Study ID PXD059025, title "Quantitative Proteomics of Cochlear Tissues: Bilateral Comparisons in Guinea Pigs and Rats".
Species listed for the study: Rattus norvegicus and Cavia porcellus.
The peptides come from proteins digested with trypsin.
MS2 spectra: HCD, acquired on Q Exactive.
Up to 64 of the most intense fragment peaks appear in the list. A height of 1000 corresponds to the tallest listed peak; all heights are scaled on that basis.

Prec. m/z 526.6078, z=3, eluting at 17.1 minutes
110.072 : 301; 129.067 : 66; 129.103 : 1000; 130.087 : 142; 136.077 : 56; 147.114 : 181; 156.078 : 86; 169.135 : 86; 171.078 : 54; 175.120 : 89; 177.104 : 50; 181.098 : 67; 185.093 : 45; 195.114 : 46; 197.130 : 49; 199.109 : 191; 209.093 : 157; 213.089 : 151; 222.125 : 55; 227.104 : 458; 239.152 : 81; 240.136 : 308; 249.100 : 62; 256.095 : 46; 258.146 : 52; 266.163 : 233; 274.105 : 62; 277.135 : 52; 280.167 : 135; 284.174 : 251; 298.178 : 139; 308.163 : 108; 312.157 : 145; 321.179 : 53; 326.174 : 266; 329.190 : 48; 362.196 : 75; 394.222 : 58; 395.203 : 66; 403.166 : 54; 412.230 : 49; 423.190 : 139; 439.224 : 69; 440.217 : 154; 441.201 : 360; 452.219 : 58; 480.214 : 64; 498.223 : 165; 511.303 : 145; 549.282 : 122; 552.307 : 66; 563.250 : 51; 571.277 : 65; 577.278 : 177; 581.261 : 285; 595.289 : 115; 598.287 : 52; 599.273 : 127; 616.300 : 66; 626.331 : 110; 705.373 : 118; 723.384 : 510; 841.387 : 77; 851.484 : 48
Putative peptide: unknown